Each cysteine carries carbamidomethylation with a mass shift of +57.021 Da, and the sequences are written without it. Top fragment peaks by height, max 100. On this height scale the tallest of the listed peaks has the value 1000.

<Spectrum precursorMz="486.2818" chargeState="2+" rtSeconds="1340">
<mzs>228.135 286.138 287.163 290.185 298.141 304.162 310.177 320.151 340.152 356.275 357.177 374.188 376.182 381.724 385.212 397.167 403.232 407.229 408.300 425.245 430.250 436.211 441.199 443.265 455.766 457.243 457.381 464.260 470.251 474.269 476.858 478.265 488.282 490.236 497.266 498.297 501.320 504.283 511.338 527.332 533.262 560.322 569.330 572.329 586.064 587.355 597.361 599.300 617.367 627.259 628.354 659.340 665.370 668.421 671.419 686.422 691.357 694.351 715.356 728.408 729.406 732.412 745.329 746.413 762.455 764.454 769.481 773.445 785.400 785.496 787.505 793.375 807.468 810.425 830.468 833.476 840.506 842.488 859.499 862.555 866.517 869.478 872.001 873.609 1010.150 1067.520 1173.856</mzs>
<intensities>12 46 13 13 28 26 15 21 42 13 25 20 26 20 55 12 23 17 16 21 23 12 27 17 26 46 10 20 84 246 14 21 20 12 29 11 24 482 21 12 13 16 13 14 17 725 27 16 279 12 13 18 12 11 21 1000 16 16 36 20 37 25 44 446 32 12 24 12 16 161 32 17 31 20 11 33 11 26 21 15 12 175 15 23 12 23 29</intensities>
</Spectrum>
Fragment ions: 286.138: b3, 304.162: y2, 385.212: b4, 403.232: y3, 457.243: y4-NH3, 474.269: y4, 498.297: b5, 569.330: b6, 587.355: y5, 668.421: y6-H2O, 686.422: y6, 785.496: y7
First choice: DAVVLAVER, 99%
Bond coverage: 6 of 8; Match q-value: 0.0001; Stretches of unproven order: D1-A2, E8-R9

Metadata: Biological source: Phytophthora nicotianae. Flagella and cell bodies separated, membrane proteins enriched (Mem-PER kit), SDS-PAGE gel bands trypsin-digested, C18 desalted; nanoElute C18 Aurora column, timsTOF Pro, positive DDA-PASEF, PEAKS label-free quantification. Conditions of this sample: material: zoospore flagella membrane fraction; time: zoospore stage; medium: V8 liquid medium, then 2% water agar for 7 days, zoospores released in water; extract: membrane-enriched (Mem-PER), SDS-PAGE gel band in-gel tryptic digest. Digested with trypsin. The peptides were measured on timsTOF Pro.